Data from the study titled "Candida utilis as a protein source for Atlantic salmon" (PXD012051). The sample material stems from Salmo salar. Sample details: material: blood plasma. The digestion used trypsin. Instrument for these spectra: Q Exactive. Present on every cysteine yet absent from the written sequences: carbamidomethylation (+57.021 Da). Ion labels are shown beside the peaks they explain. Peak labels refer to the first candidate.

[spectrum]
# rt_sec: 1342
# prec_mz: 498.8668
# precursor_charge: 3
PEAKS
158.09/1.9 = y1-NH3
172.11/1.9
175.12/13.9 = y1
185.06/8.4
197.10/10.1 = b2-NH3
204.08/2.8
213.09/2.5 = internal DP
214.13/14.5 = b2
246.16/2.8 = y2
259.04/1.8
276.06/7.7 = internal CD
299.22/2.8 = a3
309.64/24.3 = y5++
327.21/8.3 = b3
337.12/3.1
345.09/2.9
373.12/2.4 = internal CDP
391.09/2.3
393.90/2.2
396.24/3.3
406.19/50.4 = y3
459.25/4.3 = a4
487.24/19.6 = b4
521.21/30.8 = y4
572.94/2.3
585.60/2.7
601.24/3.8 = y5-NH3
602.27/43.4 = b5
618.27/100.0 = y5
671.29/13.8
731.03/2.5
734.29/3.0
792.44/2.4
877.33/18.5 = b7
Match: GRLCDCDPDCAR
Confidence in the match: 99%
Monoisotopic mass: 1493.5810 Da | Mass error: -1.6 ppm | Cleavages seen: 9 of 11 | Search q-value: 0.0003 | Organism: Salmo salar | Order not fixed by the main ion series: G1-R2, C6-D7